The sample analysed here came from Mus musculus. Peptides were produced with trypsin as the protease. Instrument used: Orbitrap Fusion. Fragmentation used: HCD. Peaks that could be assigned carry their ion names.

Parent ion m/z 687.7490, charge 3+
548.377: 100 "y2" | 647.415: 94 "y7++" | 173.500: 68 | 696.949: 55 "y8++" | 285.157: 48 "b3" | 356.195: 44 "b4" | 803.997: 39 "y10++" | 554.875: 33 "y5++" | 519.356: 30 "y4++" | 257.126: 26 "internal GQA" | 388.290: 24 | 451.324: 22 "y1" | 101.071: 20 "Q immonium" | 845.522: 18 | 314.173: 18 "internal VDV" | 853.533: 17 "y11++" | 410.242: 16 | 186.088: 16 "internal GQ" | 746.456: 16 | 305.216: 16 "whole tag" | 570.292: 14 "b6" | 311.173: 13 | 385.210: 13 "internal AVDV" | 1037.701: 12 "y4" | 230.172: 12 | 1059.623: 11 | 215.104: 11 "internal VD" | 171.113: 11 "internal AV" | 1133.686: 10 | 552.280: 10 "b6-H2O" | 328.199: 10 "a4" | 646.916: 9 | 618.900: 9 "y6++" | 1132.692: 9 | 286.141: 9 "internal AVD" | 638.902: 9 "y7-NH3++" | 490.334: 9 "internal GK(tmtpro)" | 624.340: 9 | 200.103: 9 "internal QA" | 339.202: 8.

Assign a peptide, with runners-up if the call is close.
VGQAVDVVGQAGK(tmtpro)PK(tmtpro)
Confidence in the match: 99%
Could also be: none close

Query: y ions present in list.
y1, y2, y4, y5, y6, y7, y8, y10 and y11.

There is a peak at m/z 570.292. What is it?
The identity of the m/z 570.292 peak is b6: the first 6 residues (VGQAVD), charge 1+.

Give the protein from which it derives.
26S proteasome non-ATPase regulatory subunit 2 (Psmd2, Q8VDM4), residues 846 to 860.